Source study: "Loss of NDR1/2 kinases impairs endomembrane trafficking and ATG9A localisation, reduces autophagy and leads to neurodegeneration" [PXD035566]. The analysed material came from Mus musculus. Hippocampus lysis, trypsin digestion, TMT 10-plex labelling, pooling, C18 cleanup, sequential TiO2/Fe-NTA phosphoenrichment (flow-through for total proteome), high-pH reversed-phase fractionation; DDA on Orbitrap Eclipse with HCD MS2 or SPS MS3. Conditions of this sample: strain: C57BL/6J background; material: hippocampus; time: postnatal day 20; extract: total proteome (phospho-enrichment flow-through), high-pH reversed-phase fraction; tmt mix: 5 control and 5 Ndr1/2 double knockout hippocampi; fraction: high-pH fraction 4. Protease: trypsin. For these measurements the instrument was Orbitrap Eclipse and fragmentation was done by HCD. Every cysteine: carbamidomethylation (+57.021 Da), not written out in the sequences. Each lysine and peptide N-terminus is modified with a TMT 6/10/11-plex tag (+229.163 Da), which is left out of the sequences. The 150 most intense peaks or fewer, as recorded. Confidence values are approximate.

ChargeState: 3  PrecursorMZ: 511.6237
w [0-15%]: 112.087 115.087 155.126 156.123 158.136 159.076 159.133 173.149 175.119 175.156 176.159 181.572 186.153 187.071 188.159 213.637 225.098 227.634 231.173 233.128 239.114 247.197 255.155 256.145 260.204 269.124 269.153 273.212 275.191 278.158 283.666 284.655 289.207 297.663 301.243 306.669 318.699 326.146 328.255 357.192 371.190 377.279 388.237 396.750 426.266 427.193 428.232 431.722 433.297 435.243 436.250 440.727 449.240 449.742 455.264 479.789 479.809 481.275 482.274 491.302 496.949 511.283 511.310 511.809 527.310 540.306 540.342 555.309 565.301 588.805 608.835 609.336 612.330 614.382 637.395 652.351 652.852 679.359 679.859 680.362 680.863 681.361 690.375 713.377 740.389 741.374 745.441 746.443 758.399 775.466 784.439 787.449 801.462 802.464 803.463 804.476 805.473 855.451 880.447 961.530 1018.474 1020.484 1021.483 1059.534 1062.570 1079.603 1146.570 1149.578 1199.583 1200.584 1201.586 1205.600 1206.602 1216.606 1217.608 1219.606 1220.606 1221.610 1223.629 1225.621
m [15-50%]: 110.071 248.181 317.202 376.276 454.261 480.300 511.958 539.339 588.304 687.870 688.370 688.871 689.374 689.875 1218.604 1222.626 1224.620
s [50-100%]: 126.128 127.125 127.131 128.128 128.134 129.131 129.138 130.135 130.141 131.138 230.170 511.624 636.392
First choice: SHTGERPYK
Probability correct: 99%
Modifications: only the fixed ones; Molecular formula: C62[13C]8H111N17[15N]2O19; Precursor error: -1.3 ppm; Share of listed intensity explained: 65%; Bond coverage: 8 of 8; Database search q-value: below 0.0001; Observed mass: 1531.849 Da; Stretches of unproven order: none
Peak assignments:
230.17: intact tag
126.13: reporter
130.14: reporter
127.13: reporter
128.13: reporter
128.13: reporter
127.13: reporter
131.14: reporter
129.14: reporter
129.13: reporter
636.39: y3
130.14: reporter
511.62: parent 3+
376.28: y1
511.96: parent 3+ isotope
539.34: y2
110.07: immonium H
454.26: b2
317.20: b1
637.40: y3 isotope
289.21: a1
449.24: b6 2+
426.27: a2
741.37: b5
612.33: b4
440.73: b6-NH3 2+
396.75: y4 2+
880.45: b6-NH3
297.66: b4-H2O 2+
775.47: y4-NH3
269.15: b3-H2O 2+
961.53: y6-NH3
608.84: y8 2+
713.38: a5
306.67: b4 2+
555.31: b3
540.34: y2 isotope
112.09: immonium R-NH3
318.70: y3 2+
388.24: y4-NH3 2+
227.63: b2 2+
231.17: intact tag isotope
377.28: y1 isotope
540.31: y7 2+
278.16: b3 2+
371.19: b5 2+
1062.57: y7-NH3
609.34: y8 2+ isotope
449.74: b6 2+ isotope
527.31: a3
455.26: b2 isotope
1079.60: y7